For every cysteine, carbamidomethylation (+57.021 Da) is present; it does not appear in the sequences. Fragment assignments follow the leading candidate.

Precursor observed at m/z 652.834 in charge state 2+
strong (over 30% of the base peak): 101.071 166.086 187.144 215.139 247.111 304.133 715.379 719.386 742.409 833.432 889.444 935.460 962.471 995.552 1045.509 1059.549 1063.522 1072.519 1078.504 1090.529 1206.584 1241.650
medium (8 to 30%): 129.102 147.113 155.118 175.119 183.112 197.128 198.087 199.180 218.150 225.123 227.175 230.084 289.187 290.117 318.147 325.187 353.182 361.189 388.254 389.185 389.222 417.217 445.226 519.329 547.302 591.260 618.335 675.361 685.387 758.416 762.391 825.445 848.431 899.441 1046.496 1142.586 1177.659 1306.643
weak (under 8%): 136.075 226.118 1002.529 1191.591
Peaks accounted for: 175.119 -> y1 +R, 547.302 -> y4 +CIV, 675.361 -> y5 +Q, 762.391 -> y6 +S, 833.432 -> y7 +A, 417.217 -> y7++, 962.471 -> y8 +E, 1090.529 -> y9 +Q, 215.139 -> b2 +TI, 1072.519 -> y9-H2O, 197.128 -> b2-H2O, 325.187 -> b3-H2O, 187.144 -> a2, 101.071 -> immonium Q
Proposed peptides:
1. TIQEASQCIVR (99%)
Mods: only the fixed ones; Intensity explained: 23%; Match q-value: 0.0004; Stretches of unproven order: T1-I2, C8-V10

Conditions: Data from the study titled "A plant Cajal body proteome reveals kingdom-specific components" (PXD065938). This sample is of Nicotiana benthamiana origin. Sample conditions: material: leaf nuclear fractions and isolated Cajal bodies; extract: fluorescence-activated sorted nuclei and particles, crosslink reversed; method: label-free, Orbitrap Exploris 480, top20 HCD; pooled peak list. Digestion protease: trypsin. Note that fragments of known charge are reported as if singly charged.